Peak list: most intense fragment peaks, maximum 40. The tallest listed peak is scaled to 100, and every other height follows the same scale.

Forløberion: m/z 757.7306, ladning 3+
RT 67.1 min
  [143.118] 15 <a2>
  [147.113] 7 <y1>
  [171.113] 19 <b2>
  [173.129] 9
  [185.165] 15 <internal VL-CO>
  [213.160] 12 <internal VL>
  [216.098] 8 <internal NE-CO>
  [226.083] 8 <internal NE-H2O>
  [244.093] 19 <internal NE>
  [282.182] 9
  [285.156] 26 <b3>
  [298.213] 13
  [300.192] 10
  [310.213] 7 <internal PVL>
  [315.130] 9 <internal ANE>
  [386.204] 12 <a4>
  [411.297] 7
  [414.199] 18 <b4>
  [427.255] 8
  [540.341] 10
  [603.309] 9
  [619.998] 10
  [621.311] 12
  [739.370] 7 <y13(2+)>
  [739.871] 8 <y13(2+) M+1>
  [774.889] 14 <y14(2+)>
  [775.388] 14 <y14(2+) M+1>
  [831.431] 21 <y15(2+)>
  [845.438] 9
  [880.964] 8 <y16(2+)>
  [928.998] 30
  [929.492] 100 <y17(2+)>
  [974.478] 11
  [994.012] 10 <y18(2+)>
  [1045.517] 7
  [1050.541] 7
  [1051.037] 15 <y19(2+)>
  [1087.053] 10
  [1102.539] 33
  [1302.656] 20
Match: VANEPVLAFTQGSPERDALQ[Deamidated]K - 55% or VANEPVLAFTQ[Deamidated]GSPERDALQK - 30%
From protein: Delta-1-pyrroline-5-carboxylate dehydrogenase, mitochondrial (ALDH4A1, P30038) | Protein positions: 32-52 | Protein's organism: Homo sapiens | Neutral mass: 2270.170 Da

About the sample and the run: This sample is of Homo sapiens origin. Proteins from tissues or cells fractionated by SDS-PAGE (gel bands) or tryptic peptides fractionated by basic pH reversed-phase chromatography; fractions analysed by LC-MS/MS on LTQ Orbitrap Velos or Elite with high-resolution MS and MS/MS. Protease used: trypsin. Which fragmentation method? HCD.